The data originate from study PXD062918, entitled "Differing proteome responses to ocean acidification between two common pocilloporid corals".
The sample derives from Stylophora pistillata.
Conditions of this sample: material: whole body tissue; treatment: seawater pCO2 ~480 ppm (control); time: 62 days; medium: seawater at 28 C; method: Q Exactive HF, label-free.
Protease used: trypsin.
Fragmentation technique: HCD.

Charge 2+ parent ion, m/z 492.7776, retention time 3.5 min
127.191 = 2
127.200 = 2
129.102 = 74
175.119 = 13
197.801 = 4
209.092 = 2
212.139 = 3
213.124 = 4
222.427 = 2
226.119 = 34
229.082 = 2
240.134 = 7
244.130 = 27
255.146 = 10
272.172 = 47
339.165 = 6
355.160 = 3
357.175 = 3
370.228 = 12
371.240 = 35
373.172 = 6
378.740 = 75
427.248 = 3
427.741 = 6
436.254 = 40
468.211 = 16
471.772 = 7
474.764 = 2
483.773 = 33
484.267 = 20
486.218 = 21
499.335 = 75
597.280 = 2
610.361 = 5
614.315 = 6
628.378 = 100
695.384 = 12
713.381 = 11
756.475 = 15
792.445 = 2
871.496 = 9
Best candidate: (+42.01)-ADKEKVPR, probability 0.99
PTMs: acetylation on the N-terminus | Molecular formula: C42H73N13O14 | Precursor mass error: +0.7 ppm | Explained intensity: 79% | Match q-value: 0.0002 | From protein: Large ribosomal subunit protein uL30 (RPL7, A0A2B4SDQ6) | Location: 2-9 | Observed mass: 983.541 Da | Order not shown by the fragments: none
Interpreted peaks: 175.119 [y1], 229.082 [b2], 244.130 [internal DK], 255.146 [y2-NH3], 272.172 [y2], 339.165 [b3-H2O], 355.160 [internal DKE-H2O], 357.175 [b3], 370.228 [y6-NH3 2+], 371.240 [y3], 373.172 [internal DKE], 378.740 [y6 2+], 427.248 [y7-H2O 2+], 427.741 [y7-NH3 2+], 436.254 [y7 2+], 468.211 [b4-H2O], 483.773 [precursor-H2O 2+], 484.267 [precursor-NH3 2+], 486.218 [b4], 499.335 [y4], 610.361 [y5-H2O], 614.315 [b5], 628.378 [y5], 713.381 [b6], 756.475 [y6], 871.496 [y7]